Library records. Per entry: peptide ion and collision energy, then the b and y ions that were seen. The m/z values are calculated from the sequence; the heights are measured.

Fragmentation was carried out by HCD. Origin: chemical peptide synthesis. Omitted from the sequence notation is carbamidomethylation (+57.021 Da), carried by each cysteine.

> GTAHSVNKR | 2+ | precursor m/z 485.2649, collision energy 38
159.076  65 b_2
175.119  999 y_1
303.214  38 y_2
367.172  37 b_4
370.712  295 y_6²⁺
406.230  73 y_7²⁺
417.257  82 y_3
454.204  28 b_5
456.754  30 y_8²⁺
516.325  153 y_4
603.357  706 y_5
740.416  208 y_6
811.453  115 y_7

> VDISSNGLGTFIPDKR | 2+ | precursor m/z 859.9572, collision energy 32
175.119  213 y_1
215.103  138 b_2
303.214  999 y_2
328.187  82 b_3
415.219  54 b_4
418.241  35 y_3
467.261  7 y_8²⁺
502.251  15 b_5
515.294  688 y_4
552.314  19 y_10²⁺
609.336  17 y_11²⁺
616.294  18 b_6
628.378  118 y_5
652.852  40 y_12²⁺
673.315  64 b_7
696.367  80 y_13²⁺
752.910  62 y_14²⁺
775.446  135 y_6
786.399  28 b_8
810.423  26 y_15²⁺
843.421  18 b_9
876.494  102 y_7
933.515  512 y_8
944.468  10 b_10
1046.599  101 y_9
1091.537  16 b_11
1103.621  194 y_10
1204.621  9 b_12
1217.664  118 y_11
1304.696  114 y_12
1391.728  127 y_13
1504.812  8 y_14

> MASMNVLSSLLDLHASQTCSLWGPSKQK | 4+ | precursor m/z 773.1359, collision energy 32
147.113  420 y_1
203.085  980 b_2
275.171  139 y_2
290.117  720 b_3
294.179  168 y_5²⁺
322.690  119 y_6²⁺
403.266  95 y_3
415.730  160 y_7²⁺
421.157  94 b_4
472.272  121 y_8²⁺
535.200  117 b_5
587.351  550 y_5
634.269  228 b_6
644.373  999 y_6
752.720  243 y_20³⁺
781.730  310 y_21³⁺
789.391  305 y_14²⁺
819.425  356 y_22³⁺
830.452  858 y_7
852.448  197 y_23³⁺
857.920  443 y_15²⁺
914.462  396 y_16²⁺
971.976  410 y_17²⁺
1028.518  430 y_18²⁺
1030.568  280 y_9
1085.060  160 y_19²⁺
1128.576  375 y_20²⁺
1172.092  926 y_21²⁺
1228.634  618 y_22²⁺

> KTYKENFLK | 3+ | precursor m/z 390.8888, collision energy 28
147.113  764 y_1
204.136  11 y_3²⁺
230.150  40 b_2
260.197  300 y_2
261.158  29 y_4²⁺
325.679  26 y_5²⁺
382.701  18 b_6²⁺
389.727  342 y_6²⁺
393.213  139 b_3
407.265  199 y_3
456.235  52 b_7²⁺
471.258  515 y_7²⁺
512.777  177 b_8²⁺
521.308  269 y_4
521.782  999 y_8²⁺
650.351  434 y_5
764.394  14 b_6
778.446  490 y_6
911.462  30 b_7
941.509  46 y_7

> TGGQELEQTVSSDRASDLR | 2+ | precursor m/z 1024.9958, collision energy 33
159.076  21 b_2
175.119  119 y_1
288.203  999 y_2
344.156  28 b_4
473.199  55 b_5
667.837  68 y_12²⁺
715.326  34 b_7
717.400  83 y_6
788.900  42 y_14²⁺
1488.693  23 b_14
1761.789  415 b_17

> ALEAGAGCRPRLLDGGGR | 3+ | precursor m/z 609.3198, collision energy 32
175.119  266 y_1
185.128  525 b_2
289.162  36 y_3
314.171  215 b_3
346.183  939 y_4
385.208  43 b_4
442.230  33 b_5
461.210  69 y_5
470.770  304 y_9²⁺
570.288  166 b_7
570.291  166 b_11²⁺
574.294  172 y_6
657.346  36 y_12²⁺
687.378  122 y_7
692.865  44 y_13²⁺
721.376  215 y_14²⁺
740.888  999 b_14²⁺
756.894  309 y_15²⁺
769.399  34 b_15²⁺
821.416  354 y_16²⁺
826.420  158 b_17²⁺
886.420  68 b_9

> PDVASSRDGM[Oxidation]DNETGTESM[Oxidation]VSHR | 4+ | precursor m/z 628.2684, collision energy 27
175.119  99 y_1
200.109  21 y_3²⁺
213.087  855 b_2
249.643  29 y_4²⁺
312.155  400 b_3
323.160  53 y_5²⁺
357.182  19 b_7²⁺
366.677  203 y_6²⁺
383.193  160 b_4
399.210  313 y_3
414.696  24 b_8²⁺
431.198  80 y_7²⁺
470.225  45 b_5
481.722  83 y_8²⁺
498.278  205 y_4
510.232  145 y_9²⁺
516.724  35 b_10²⁺
574.238  56 b_11²⁺
625.278  107 y_11²⁺
631.259  104 b_12²⁺
645.314  130 y_5
680.950  133 y_18³⁺
682.299  101 y_12²⁺
695.781  168 b_13²⁺
709.960  601 y_19³⁺
732.346  285 y_6
733.639  999 y_20³⁺
746.304  113 b_14²⁺
766.662  983 y_21³⁺
774.815  80 b_15²⁺
805.005  739 y_22³⁺
825.339  53 b_16²⁺
861.388  117 y_7
889.860  47 b_17²⁺
933.376  36 b_18²⁺
962.436  29 y_8
1019.457  95 y_9
1120.505  39 y_10

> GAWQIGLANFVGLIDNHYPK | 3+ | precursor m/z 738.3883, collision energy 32
129.066  79 b_2
147.113  209 y_1
244.166  464 y_2
315.145  999 b_3
407.229  111 y_3
443.204  271 b_4
528.777  114 y_9²⁺
544.288  54 y_4
556.288  168 b_5
578.311  70 y_10²⁺
613.309  71 b_6
651.846  108 y_11²⁺
658.331  126 y_5
708.867  112 y_12²⁺
726.393  116 b_7
744.386  323 y_13²⁺
773.358  220 y_6
800.928  67 y_14²⁺
829.438  649 y_15²⁺
885.981  416 y_16²⁺
911.473  68 b_9
950.010  95 y_17²⁺
999.526  120 y_8
1056.547  767 y_9
1155.616  311 y_10
1302.684  80 y_11
1416.727  69 y_12

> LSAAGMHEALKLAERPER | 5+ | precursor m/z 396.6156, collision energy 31
175.119  206 y_1
201.123  81 b_2
279.161  51 y_4²⁺
333.530  31 y_8³⁺
379.201  162 y_6²⁺
401.214  49 y_3
431.904  28 b_13³⁺
435.743  219 y_7²⁺
437.917  19 y_11³⁺
483.604  903 y_12³⁺
499.791  164 y_8²⁺
527.284  107 y_13³⁺
546.291  589 y_14³⁺
556.333  133 y_9²⁺
569.970  999 y_15³⁺
591.851  417 y_10²⁺
593.649  144 y_16³⁺
656.373  708 y_11²⁺
724.902  276 y_12²⁺
757.395  23 y_6
818.933  40 y_14²⁺

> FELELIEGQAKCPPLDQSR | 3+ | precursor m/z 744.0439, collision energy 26
175.119  148 y_1
262.151  20 y_2
277.118  999 b_2
390.202  338 b_3
390.210  338 y_3
406.717  297 y_7²⁺
486.732  75 y_8²⁺
505.237  40 y_4
519.245  206 b_4
550.779  45 y_9²⁺
586.298  57 y_10²⁺
618.321  27 y_5
632.329  145 b_5
650.327  67 y_11²⁺
678.838  366 y_12²⁺
715.373  195 y_6
743.359  484 y_13²⁺
799.901  539 y_14²⁺
812.426  518 y_7
856.443  548 y_15²⁺
874.456  64 b_7
920.961  474 b_16²⁺
920.965  474 y_16²⁺
972.457  182 y_8
977.507  738 y_17²⁺
1042.028  91 y_18²⁺
1100.552  59 y_9

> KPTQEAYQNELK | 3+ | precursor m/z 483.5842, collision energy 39
147.113  482 y_1
226.155  766 b_2
228.134  47 b_4²⁺
252.145  116 y_4²⁺
260.197  611 y_2
292.656  60 b_5²⁺
327.203  111 b_3
328.174  49 b_6²⁺
389.239  147 y_3
397.706  28 y_6²⁺
455.261  500 b_4
503.282  680 y_4
584.304  999 b_5
631.341  468 y_5
655.341  910 b_6
794.404  469 y_6
818.404  131 b_7
865.441  95 y_7
946.463  22 b_8
994.484  33 y_8

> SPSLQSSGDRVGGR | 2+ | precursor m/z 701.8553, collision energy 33
175.119  626 y_1
185.092  601 b_2
272.124  517 b_3
385.208  523 b_4
388.230  534 y_4
513.267  385 b_5
544.331  999 y_5
566.297  521 y_11²⁺
609.813  671 y_12²⁺
658.339  452 y_13²⁺
859.379  494 b_9
1018.502  347 y_10

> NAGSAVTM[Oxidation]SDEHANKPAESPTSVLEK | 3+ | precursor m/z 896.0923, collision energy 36
147.113  191 y_1
186.087  999 b_2
243.109  235 b_3
276.155  210 y_2
330.141  221 b_4
389.239  380 y_3
401.178  112 b_5
488.308  114 y_4
500.246  65 b_6
575.340  140 y_5
579.306  66 y_11²⁺
601.294  23 b_7
676.388  21 y_6
773.440  364 y_7
804.423  91 y_15²⁺
860.472  331 y_8
868.944  81 y_16²⁺
926.458  26 y_17²⁺
969.974  94 y_18²⁺
989.515  113 y_9
1043.491  36 y_19²⁺
1060.552  101 y_10
1094.015  174 y_20²⁺
1143.550  90 y_21²⁺
1157.605  834 y_11
1179.068  34 y_22²⁺
1216.490  31 b_12
1285.700  110 y_12
1399.743  78 y_13
1470.780  100 y_14
1607.839  26 y_15

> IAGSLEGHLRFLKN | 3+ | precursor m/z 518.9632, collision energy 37
133.061  999 y_1
185.128  185 b_2
242.150  21 b_3
261.156  111 y_2
261.158  111 y_4²⁺
329.182  17 b_4
374.240  15 y_3
464.280  43 y_7²⁺
492.791  59 y_8²⁺
521.308  20 y_4
557.312  49 y_9²⁺
591.325  238 b_11²⁺
613.854  32 y_10²⁺
657.370  20 y_11²⁺
685.881  101 y_12²⁺
721.399  97 y_13²⁺
765.389  10 b_8
790.493  74 y_6
927.552  41 y_7
984.574  117 y_8
1113.616  78 y_9
1181.643  87 b_11
1226.700  8 y_10